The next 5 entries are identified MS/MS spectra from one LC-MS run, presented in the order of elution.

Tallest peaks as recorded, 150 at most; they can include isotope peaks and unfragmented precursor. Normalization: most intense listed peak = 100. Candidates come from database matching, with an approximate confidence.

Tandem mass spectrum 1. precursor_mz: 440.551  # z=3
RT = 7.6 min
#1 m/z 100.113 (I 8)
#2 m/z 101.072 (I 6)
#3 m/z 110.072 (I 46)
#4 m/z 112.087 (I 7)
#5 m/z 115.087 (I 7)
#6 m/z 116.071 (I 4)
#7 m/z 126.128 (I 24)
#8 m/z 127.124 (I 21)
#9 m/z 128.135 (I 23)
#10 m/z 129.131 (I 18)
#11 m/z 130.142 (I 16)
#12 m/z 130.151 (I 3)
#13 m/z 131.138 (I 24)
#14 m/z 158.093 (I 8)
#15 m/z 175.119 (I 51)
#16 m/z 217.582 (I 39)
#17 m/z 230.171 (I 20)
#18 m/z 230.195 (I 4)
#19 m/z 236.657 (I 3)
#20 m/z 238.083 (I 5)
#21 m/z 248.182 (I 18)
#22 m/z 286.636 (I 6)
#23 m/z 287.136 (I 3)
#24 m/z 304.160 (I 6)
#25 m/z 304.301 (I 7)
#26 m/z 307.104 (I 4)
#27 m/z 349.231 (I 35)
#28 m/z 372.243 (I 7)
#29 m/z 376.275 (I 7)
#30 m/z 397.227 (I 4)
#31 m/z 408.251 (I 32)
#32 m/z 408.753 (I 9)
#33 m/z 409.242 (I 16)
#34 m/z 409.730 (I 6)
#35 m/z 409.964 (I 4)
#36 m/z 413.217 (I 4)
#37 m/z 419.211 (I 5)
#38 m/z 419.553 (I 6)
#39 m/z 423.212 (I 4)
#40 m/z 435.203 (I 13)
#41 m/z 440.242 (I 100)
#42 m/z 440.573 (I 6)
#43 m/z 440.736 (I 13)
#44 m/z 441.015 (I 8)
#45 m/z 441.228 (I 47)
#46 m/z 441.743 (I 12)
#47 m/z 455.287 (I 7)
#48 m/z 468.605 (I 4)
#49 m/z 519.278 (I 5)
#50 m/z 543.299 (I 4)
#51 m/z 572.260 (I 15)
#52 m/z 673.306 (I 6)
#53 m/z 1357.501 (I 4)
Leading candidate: [TMT6plex]-AAM[Oxidation]QTHMER (prob. 99%)
Molecular formula: C50[13C]4H91N16[15N]O17S2
Monoisotopic mass: 1318.6325 Da
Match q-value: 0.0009
From protein: Probable inactive tRNA-specific adenosine deaminase-like protein 3 (Adat3, Q561R2)
Peaks accounted for: Q immonium = 101.072; H immonium = 110.072; R-NH3 immonium = 112.087; reporter ion = 126.128; reporter ion = 127.124; reporter ion = 128.135; reporter ion = 129.131; reporter ion = 130.142; reporter ion = 131.138; y1-NH3 = 158.093; y1 = 175.119; whole tag = 230.171; y4++ = 286.636; y4++ isotope = 287.136; y2 = 304.160; b2 = 372.243; y3 = 435.203; b3 = 519.278; y4 = 572.260; y5 = 673.306

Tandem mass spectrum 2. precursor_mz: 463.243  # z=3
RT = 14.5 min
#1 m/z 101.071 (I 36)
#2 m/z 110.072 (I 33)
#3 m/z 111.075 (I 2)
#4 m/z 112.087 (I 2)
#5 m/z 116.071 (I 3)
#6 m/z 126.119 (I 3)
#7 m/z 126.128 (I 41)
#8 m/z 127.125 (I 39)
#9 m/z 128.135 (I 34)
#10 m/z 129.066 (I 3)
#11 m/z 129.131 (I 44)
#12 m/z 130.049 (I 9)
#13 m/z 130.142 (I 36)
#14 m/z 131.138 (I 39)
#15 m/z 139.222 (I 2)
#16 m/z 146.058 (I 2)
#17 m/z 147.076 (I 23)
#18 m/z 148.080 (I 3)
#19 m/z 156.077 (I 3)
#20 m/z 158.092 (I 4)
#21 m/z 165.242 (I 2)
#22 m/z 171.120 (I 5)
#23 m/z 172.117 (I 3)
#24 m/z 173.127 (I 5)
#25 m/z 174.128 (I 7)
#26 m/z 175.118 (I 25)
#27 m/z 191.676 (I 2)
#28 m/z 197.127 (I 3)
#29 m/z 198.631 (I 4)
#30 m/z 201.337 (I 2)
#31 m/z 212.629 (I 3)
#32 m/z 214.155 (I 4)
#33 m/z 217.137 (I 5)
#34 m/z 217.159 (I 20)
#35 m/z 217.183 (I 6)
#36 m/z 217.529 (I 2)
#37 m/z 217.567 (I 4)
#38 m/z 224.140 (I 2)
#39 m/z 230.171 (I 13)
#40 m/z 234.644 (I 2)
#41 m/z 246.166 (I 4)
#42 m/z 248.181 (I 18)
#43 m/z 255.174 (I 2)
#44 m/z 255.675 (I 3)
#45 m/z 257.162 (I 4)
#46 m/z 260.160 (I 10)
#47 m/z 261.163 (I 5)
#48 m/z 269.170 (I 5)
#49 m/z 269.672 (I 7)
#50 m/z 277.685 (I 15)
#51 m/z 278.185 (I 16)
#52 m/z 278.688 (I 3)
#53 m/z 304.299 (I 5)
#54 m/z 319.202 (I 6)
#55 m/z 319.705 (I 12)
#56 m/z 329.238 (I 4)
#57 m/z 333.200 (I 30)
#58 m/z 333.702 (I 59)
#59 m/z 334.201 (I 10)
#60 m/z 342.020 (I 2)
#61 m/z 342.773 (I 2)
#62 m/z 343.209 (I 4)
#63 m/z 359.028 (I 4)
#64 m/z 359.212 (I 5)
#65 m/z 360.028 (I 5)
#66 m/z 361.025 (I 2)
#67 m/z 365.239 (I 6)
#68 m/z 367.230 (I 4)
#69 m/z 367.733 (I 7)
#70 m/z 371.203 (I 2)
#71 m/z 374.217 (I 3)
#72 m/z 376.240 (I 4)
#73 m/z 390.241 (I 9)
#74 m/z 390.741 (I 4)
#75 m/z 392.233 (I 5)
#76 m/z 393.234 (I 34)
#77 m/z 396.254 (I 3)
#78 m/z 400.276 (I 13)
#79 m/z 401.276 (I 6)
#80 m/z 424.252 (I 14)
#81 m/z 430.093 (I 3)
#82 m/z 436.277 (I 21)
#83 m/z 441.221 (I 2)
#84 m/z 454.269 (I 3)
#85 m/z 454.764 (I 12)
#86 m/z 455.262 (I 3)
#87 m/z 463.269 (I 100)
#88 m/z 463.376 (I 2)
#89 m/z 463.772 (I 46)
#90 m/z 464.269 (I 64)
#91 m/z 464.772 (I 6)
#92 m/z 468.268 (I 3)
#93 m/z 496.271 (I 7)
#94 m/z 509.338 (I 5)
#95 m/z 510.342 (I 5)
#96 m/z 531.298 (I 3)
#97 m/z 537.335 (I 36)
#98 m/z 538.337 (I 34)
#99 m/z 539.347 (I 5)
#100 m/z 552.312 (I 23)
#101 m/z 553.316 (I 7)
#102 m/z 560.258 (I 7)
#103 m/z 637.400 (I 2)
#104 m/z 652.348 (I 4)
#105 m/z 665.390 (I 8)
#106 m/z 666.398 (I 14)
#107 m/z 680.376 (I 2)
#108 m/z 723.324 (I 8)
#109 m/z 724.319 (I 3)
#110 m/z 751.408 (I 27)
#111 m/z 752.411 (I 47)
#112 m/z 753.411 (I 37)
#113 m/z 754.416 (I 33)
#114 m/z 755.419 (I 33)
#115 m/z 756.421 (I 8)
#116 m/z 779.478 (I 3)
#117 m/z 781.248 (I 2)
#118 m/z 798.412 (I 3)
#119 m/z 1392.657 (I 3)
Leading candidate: [TMT6plex]-GHLQYGC[Carbamidomethyl]PAR (prob. 98%)
Molecular formula: C57[13C]4H95N18[15N]O16S
Monoisotopic mass: 1386.7029 Da
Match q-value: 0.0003
From protein: Zinc finger CCHC domain-containing protein 7 (Zcchc7, B1WC15)
Peaks accounted for: Q immonium = 101.071; H immonium = 110.072; H immonium isotope = 111.075; R-NH3 immonium = 112.087; reporter ion = 126.119; reporter ion = 126.128; reporter ion = 127.125; reporter ion = 128.135; reporter ion = 129.131; reporter ion = 130.142; reporter ion = 131.138; y1-NH3 = 158.092; y1 = 175.118; b2++ = 212.629; whole tag = 230.171; b3++ = 269.170; b4++ = 333.200; y3 = 343.209; a2 = 396.254; b2 = 424.252; a3 = 509.338; b3 = 537.335; y5 = 560.258; a4 = 637.400; b4 = 665.390; y6 = 723.324

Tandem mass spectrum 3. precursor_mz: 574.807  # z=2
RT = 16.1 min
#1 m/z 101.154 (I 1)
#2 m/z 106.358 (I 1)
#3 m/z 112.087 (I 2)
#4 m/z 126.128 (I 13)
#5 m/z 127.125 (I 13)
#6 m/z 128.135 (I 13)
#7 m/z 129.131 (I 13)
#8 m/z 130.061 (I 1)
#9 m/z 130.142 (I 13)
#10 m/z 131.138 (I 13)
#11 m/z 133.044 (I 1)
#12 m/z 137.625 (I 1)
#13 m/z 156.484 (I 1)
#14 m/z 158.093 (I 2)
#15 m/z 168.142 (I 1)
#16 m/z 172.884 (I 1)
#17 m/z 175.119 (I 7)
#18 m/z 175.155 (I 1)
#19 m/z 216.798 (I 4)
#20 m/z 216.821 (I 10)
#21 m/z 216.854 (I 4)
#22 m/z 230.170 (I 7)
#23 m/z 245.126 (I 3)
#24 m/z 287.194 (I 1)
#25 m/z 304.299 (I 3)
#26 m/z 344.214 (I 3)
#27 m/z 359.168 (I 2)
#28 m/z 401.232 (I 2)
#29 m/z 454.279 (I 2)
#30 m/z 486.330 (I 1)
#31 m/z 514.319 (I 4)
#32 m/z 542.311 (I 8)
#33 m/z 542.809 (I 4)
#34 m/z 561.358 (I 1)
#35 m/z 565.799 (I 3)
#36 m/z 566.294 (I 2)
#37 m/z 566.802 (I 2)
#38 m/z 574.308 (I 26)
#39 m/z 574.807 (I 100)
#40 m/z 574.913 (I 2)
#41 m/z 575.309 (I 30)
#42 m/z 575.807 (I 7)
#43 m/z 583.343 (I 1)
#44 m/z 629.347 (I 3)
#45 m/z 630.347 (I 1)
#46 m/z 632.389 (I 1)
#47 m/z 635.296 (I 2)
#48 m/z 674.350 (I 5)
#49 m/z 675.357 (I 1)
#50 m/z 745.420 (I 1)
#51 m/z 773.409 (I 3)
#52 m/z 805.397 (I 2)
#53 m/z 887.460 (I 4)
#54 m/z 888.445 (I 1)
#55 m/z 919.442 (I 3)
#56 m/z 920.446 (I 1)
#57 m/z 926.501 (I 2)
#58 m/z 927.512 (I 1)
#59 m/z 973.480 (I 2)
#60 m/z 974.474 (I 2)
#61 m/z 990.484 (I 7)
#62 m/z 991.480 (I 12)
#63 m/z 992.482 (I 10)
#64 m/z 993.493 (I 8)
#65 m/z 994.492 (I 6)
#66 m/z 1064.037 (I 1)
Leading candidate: [TMT6plex]-NGLC[Carbamidomethyl]VNSR (prob. 99%)
Molecular formula: C43[13C]4H82N15[15N]O15S
Monoisotopic mass: 1147.5971 Da
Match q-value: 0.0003
From protein: Fibrillin-1 (Fbn1, A6HPX0)
Peaks accounted for: R-NH3 immonium = 112.087; reporter ion = 126.128; reporter ion = 127.125; reporter ion = 128.135; reporter ion = 129.131; reporter ion = 130.142; reporter ion = 131.138; C(cam) immonium = 133.044; y1-NH3 = 158.093; y1 = 175.119; whole tag = 230.170; y2-NH3 = 245.126; b1 = 344.214; y3-NH3 = 359.168; b2 = 401.232; a3 = 486.330; b3 = 514.319; parent-H2O++ = 565.799; parent++ = 574.807; parent++ isotope = 575.309; parent++ 2nd isotope = 575.807; y5 = 635.296; b4 = 674.350; b4 isotope = 675.357; a5 = 745.420; b5 = 773.409; y7 = 805.397; b6 = 887.460

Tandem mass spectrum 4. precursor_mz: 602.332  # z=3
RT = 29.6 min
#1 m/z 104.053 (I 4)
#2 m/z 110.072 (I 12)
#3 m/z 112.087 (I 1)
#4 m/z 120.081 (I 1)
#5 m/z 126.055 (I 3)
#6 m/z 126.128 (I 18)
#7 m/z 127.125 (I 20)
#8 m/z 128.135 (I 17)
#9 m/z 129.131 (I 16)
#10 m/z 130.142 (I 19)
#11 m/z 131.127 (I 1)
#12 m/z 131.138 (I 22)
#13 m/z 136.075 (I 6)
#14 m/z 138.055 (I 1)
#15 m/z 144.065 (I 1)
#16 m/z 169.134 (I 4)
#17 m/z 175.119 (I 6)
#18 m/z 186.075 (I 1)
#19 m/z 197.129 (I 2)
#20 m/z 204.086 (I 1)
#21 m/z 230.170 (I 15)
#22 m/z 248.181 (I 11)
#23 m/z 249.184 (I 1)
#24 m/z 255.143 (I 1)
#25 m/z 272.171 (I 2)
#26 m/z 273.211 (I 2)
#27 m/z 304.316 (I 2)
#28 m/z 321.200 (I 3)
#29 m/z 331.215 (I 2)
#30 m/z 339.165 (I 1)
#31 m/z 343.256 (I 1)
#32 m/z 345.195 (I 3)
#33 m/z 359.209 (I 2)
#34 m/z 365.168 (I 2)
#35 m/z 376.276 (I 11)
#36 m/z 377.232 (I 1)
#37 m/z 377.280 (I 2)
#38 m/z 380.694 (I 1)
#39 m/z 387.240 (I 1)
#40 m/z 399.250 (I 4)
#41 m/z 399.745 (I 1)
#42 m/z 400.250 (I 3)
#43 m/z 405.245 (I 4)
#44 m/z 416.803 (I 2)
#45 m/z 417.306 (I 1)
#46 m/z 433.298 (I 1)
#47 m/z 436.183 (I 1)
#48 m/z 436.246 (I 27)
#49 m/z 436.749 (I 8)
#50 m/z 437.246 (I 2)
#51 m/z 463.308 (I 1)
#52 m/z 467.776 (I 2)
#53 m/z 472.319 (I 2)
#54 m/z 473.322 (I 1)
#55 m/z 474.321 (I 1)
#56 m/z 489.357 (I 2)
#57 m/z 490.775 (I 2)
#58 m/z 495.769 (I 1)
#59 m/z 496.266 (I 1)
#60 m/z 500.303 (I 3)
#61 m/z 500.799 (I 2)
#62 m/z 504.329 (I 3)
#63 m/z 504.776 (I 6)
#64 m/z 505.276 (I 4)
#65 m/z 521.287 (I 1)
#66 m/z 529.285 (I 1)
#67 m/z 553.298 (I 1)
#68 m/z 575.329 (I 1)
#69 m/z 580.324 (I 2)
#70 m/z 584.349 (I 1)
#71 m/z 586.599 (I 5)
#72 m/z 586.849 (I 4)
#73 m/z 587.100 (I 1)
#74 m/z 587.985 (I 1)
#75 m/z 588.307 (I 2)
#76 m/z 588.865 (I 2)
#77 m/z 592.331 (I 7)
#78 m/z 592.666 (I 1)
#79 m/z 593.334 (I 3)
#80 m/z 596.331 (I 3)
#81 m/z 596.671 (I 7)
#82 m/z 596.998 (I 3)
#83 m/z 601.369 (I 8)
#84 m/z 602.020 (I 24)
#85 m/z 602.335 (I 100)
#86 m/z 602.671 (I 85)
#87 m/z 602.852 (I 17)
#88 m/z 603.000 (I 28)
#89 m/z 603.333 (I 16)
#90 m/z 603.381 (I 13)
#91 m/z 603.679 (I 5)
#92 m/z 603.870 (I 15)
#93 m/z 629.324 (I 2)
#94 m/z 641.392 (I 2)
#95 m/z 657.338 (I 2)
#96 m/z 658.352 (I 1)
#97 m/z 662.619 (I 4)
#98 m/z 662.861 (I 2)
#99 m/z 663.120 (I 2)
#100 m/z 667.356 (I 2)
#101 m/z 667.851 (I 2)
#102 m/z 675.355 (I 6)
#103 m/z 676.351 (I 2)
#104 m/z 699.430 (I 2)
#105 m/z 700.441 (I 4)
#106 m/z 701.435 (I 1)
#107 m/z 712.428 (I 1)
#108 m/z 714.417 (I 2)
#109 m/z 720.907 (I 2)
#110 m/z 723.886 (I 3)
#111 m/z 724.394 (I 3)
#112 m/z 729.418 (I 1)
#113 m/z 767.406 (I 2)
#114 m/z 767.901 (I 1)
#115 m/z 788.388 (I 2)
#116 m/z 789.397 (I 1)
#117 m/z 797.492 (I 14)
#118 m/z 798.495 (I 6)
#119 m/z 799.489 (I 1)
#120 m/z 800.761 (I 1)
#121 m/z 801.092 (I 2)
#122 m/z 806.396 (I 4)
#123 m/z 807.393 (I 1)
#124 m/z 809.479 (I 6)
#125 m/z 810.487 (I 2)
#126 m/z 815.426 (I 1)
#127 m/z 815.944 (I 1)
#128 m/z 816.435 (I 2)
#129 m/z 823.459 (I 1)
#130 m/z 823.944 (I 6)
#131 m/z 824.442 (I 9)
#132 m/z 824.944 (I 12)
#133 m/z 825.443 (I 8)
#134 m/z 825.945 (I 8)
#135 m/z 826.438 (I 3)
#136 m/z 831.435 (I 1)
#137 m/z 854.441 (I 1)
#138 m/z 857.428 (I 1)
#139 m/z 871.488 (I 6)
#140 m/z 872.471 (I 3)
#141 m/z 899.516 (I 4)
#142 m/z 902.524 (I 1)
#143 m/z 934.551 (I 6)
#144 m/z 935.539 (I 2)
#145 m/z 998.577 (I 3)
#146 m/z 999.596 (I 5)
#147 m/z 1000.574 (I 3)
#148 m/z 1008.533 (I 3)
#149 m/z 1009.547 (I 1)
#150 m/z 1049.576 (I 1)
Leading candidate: [TMT6plex]-ETQSMPWSK[TMT6plex]PR (prob. 90%)
Molecular formula: C74[13C]8H131N19[15N]2O22S
Monoisotopic mass: 1803.9707 Da
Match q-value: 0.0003
Peaks accounted for: M immonium = 104.053; R-NH3 immonium = 112.087; reporter ion = 126.128; reporter ion = 127.125; reporter ion = 128.135; reporter ion = 129.131; reporter ion = 130.142; reporter ion = 131.138; y1 = 175.119; whole tag = 230.170; y2-NH3 = 255.143; y2 = 272.171; a1 = 331.215; b1 = 359.209; y6++ = 500.303; parent-H2O+++ = 596.331; parent+++ = 602.335; parent+++ isotope = 602.671; parent+++ 2nd isotope = 603.000; parent+++ 3rd isotope = 603.333; b4-H2O = 657.338; b4 = 675.355; y4-NH3 = 699.430; y10++ = 723.886; y10++ isotope = 724.394; b9++ = 767.406; b9++ isotope = 767.901; b5-H2O = 788.388; b5-H2O isotope = 789.397; b5 = 806.396; b5 isotope = 807.393; b10++ = 815.944; y5 = 902.524; y6 = 999.596
Likely co-fragmented peptide: [TMT6plex]-RLEAGDHPVELLAR, charge 3, m/z 602.35; its peaks: y5 = 601.369; y7 = 797.492; b6 = 871.488; y8 = 934.551; y9 = 1049.576

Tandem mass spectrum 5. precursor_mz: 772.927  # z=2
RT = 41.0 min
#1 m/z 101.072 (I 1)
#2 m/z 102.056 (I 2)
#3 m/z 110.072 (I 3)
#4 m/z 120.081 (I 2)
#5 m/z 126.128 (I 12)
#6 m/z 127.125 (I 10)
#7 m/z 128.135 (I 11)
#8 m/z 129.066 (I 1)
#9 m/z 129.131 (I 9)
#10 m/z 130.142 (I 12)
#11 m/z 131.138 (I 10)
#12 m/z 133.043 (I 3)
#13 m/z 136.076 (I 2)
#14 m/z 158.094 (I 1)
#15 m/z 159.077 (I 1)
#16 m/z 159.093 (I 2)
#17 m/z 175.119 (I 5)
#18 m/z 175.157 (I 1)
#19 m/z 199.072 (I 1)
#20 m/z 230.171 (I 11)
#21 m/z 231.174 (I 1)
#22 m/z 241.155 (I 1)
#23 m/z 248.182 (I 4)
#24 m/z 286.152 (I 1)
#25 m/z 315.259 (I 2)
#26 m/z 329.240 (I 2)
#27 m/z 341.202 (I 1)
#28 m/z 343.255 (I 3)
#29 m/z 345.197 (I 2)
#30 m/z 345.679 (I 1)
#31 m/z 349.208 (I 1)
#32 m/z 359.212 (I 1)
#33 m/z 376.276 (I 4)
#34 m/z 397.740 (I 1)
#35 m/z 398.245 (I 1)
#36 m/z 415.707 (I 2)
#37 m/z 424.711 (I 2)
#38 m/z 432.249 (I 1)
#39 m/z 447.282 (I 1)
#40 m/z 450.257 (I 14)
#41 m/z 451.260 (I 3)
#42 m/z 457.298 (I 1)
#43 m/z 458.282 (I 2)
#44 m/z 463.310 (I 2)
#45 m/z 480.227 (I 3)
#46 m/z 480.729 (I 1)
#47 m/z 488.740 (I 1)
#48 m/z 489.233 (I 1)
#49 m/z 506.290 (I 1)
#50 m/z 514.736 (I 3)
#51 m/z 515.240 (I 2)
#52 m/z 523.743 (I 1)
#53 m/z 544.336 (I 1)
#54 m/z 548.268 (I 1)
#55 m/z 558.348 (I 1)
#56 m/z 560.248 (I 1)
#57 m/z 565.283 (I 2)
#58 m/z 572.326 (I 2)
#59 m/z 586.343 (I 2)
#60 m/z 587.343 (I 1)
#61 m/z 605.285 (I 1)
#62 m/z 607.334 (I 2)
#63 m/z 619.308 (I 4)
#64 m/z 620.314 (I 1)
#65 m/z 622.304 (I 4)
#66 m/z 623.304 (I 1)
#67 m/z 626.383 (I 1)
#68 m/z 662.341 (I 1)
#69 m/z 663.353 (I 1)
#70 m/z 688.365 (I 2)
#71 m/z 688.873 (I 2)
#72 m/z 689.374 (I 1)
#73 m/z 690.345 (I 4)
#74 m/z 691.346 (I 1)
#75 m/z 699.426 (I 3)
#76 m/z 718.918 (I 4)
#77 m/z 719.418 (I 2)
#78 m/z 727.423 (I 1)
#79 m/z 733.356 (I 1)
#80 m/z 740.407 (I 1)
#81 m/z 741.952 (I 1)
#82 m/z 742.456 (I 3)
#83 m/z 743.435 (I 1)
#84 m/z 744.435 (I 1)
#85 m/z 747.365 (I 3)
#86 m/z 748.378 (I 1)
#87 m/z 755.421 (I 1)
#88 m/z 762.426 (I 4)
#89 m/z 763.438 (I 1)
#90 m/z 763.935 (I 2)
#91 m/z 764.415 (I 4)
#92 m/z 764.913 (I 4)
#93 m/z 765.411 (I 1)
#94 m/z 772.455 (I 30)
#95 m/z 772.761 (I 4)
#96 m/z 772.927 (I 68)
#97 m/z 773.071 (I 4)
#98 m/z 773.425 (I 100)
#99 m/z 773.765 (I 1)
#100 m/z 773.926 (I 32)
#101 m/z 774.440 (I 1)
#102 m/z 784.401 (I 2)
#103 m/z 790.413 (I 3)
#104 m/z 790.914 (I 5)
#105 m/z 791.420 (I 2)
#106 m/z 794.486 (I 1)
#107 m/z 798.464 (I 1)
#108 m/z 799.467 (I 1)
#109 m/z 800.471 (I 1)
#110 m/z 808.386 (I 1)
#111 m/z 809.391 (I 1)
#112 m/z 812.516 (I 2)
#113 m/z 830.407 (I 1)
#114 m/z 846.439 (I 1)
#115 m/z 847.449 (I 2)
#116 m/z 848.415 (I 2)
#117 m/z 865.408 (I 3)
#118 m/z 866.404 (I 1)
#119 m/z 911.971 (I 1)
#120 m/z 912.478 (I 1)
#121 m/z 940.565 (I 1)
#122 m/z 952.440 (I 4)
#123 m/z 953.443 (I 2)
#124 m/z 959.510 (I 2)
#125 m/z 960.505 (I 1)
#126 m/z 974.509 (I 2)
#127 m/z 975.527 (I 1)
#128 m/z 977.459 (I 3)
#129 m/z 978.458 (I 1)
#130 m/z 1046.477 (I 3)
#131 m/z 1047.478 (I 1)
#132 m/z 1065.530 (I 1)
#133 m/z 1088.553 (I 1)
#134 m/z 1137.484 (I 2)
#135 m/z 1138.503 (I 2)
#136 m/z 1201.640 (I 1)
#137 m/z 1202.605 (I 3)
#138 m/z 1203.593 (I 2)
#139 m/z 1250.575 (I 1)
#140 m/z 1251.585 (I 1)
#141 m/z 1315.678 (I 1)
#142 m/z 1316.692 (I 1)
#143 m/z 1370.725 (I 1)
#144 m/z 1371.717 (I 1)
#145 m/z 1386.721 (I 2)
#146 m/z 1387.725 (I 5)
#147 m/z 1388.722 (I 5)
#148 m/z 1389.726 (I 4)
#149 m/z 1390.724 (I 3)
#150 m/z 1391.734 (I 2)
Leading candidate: [TMT6plex]-INELIQGNMQR (prob. 99%)
Molecular formula: C62[13C]4H114N19[15N]O20S
Monoisotopic mass: 1543.8344 Da
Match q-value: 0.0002
Peaks accounted for: Q immonium = 101.072; E immonium = 102.056; reporter ion = 126.128; reporter ion = 127.125; reporter ion = 128.135; reporter ion = 129.131; reporter ion = 130.142; reporter ion = 131.138; y1-NH3 = 158.094; y1 = 175.119; whole tag = 230.171; whole tag isotope = 231.174; y2-NH3 = 286.152; a1 = 315.259; b1 = 343.255; b2 = 457.298; y4 = 548.268; a3 = 558.348; b3 = 586.343; b3 isotope = 587.343; y5 = 605.285; b4 = 699.426; parent-NH3++ = 764.415; parent-NH3++ isotope = 764.913; parent-NH3++ 2nd isotope = 765.411; parent++ = 772.927; parent++ isotope = 773.425; parent++ 2nd isotope = 773.926; b5-H2O = 794.486; b5 = 812.516; y7 = 846.439; b6 = 940.565; y8 = 959.510; y9 = 1088.553; y10 = 1202.605; b10 = 1370.725; b10 isotope = 1371.717

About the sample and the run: The sample derives from Rattus norvegicus. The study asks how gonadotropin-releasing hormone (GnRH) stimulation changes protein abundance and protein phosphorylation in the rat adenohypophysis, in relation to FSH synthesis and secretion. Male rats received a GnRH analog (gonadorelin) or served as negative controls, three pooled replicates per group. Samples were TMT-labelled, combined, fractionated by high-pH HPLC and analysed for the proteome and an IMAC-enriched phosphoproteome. Recorded for this sample: material: adenohypophysis; multiplexed conditions: negative control and GnRH (gonadorelin) treated. Protein cleavage by trypsin. Spectra were recorded on Q Exactive HF using HCD fragmentation.